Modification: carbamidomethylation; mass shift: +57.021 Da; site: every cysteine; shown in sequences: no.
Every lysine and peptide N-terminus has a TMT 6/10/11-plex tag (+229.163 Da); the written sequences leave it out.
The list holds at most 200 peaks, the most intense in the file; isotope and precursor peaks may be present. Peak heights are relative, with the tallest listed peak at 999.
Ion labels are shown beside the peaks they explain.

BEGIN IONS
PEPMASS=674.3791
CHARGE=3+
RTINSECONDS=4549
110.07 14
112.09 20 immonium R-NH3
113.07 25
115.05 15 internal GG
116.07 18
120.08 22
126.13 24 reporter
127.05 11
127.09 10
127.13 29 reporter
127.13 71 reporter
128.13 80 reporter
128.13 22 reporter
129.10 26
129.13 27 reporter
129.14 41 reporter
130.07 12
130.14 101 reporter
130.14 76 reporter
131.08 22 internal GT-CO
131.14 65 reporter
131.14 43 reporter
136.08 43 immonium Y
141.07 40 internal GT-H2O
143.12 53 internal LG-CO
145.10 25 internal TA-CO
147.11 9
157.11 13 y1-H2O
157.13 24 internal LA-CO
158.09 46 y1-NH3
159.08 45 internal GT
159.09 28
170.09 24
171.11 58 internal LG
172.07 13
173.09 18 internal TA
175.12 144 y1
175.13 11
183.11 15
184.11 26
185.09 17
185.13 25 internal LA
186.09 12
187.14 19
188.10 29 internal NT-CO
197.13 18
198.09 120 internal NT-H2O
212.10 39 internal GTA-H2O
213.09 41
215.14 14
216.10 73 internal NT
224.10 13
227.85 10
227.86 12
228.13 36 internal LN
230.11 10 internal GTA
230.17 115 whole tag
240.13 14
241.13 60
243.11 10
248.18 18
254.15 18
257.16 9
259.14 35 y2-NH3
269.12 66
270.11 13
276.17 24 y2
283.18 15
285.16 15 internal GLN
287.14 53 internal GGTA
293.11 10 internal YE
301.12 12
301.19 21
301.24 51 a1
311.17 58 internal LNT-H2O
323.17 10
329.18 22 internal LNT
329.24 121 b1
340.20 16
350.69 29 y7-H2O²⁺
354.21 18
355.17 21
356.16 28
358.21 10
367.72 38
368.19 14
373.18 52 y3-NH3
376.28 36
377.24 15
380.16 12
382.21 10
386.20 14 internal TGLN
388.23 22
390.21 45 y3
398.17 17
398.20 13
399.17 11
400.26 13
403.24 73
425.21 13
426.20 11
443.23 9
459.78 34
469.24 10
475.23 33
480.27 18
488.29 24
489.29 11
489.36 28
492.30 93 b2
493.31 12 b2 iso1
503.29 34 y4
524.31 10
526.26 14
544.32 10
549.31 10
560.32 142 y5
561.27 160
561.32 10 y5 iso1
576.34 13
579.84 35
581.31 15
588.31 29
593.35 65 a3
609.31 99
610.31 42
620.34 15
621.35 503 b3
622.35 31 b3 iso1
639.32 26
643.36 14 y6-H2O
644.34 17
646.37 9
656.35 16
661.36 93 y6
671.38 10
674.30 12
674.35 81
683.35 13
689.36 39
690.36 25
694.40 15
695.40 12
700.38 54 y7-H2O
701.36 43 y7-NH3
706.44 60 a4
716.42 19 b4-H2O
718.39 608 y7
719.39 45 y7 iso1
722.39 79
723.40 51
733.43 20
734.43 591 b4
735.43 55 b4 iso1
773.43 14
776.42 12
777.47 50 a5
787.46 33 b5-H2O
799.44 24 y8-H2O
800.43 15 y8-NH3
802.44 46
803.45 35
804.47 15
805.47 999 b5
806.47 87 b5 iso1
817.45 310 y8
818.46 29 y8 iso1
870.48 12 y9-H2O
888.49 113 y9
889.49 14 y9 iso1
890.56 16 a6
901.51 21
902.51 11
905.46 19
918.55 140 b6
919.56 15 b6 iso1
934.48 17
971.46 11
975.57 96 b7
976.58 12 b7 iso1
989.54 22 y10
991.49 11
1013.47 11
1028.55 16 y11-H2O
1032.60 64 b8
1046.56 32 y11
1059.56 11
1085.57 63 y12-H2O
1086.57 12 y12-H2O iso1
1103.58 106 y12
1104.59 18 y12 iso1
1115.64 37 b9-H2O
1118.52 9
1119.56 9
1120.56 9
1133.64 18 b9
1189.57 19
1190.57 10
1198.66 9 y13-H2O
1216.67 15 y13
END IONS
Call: VYELALGGTAVGTGLNTR
Match probability: 99%
Modifications: only the fixed ones; Calculated monoisotopic mass: 2020.1156 Da; Share of listed intensity explained: 74%; Precursor neutral mass: 2020.115 Da

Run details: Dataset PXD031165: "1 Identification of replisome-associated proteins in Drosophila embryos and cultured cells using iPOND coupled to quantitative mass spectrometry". The sample was taken from Drosophila melanogaster. Sample details: extract: iPOND streptavidin pull-down of EdU-labelled nascent chromatin; multiplexed conditions: EdU pulse and thymidine chase replicates. The peptides result from digestion with trypsin. The fragments were produced by HCD.